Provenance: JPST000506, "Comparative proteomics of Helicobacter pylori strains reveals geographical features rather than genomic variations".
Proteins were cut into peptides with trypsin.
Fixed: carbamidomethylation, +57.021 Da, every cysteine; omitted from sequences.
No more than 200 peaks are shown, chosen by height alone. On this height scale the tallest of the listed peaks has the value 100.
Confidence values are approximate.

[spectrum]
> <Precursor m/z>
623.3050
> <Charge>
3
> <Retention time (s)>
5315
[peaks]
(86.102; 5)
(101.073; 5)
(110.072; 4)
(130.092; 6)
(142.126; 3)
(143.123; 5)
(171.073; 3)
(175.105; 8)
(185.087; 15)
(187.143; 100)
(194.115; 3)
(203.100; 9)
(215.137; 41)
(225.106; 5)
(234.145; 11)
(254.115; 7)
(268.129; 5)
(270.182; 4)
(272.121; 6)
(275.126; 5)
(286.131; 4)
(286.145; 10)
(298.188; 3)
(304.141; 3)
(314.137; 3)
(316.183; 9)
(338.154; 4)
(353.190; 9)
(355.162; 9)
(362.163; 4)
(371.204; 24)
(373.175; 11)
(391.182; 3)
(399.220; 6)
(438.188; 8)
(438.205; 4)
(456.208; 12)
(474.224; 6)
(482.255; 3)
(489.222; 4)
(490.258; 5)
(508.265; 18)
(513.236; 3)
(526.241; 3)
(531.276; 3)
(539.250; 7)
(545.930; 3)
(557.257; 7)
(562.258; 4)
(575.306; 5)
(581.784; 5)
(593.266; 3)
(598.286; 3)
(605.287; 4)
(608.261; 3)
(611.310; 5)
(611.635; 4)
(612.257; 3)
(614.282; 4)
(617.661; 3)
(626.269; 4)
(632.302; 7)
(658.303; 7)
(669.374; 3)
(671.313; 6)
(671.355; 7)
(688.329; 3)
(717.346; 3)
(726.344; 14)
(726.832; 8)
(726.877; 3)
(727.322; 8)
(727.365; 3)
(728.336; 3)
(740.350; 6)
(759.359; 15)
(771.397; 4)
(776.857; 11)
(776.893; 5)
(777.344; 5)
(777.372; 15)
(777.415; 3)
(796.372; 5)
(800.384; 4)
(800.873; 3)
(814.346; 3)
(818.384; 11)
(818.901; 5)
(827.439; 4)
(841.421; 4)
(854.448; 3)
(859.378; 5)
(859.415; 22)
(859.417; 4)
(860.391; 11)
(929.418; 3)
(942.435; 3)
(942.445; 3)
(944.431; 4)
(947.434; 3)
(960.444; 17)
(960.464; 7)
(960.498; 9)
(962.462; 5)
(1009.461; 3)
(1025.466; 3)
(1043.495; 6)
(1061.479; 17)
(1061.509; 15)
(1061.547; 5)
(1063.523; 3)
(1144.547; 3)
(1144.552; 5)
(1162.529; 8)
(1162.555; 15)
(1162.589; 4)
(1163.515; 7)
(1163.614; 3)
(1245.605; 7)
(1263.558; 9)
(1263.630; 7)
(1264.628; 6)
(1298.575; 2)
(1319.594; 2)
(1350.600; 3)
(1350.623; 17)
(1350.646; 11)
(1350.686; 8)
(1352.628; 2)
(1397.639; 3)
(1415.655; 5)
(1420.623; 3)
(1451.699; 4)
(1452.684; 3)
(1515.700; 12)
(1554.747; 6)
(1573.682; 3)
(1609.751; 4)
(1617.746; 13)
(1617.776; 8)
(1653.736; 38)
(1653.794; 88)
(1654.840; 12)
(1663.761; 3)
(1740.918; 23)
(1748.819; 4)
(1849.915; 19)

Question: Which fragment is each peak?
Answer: 234.15 = y2; 371.20 = y3; 508.27 = y4; 671.31 = y5; 859.42 = y7; 960.44 = y8; 1061.51 = y9; 1162.56 = y10; 581.78 = y10++; 632.30 = y11++; 1350.62 = y12; 1451.70 = y13; 726.34 = y13++; 776.86 = y14++; 1653.79 = y15; 215.14 = b2; 316.18 = b3; 353.19 = y3-H2O; 490.26 = y4-H2O; 740.35 = y6-H2O; 942.45 = y8-H2O; 1043.50 = y9-H2O; 1144.55 = y10-H2O; 1245.61 = y11-H2O; 717.35 = y13-H2O++; 818.38 = y15-H2O++; 1748.82 = y16-H2O; 399.22 = b4-H2O; 187.14 = a2; 275.13 = int. HH; 391.18 = int. TTTS; 438.19 = int. YHH; 110.07 = imm H

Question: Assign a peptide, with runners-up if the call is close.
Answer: TLTTTSTTTTTSYHHSK (prob. 99%)